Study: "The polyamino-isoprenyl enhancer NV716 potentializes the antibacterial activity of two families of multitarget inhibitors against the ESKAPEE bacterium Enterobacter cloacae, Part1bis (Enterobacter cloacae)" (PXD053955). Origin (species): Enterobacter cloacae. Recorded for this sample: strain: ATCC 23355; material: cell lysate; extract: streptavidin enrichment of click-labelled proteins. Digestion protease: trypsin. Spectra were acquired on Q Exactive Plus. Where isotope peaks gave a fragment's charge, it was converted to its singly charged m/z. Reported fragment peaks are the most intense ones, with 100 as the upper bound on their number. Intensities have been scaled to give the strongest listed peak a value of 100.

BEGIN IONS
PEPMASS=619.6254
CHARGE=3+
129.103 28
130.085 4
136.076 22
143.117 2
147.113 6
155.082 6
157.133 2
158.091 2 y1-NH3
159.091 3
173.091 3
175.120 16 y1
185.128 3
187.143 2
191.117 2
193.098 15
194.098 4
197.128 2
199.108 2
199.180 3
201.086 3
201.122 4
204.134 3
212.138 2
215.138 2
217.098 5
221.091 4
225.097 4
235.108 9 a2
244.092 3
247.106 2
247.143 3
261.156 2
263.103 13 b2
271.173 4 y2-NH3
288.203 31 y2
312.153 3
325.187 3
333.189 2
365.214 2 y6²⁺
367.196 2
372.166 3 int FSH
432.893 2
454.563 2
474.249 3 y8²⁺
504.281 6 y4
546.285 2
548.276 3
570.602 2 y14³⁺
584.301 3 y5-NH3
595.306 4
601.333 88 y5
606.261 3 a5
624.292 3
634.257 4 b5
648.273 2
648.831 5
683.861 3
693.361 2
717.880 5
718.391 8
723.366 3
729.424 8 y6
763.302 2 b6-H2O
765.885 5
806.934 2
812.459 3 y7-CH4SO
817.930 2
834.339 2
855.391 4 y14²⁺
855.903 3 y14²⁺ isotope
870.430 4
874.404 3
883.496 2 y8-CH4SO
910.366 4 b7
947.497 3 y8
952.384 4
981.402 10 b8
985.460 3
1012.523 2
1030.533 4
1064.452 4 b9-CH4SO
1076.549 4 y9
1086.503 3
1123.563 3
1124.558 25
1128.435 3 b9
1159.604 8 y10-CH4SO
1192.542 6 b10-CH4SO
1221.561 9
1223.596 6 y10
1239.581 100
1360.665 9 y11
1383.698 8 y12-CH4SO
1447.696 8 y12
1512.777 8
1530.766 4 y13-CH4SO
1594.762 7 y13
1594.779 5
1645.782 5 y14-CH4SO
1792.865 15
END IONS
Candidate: FDFSHFEAM[Oxidation]KPSEIR (prob. 99%)
Chemical formula: C84H121N21O25S
Calculated mass: 1855.8563 Da
Error: -1.0 ppm
Explained intensity: 43%
Bonds covered: 13 of 14
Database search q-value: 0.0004
Observed mass: 1855.854 Da
Stretches of unproven order: S12-E13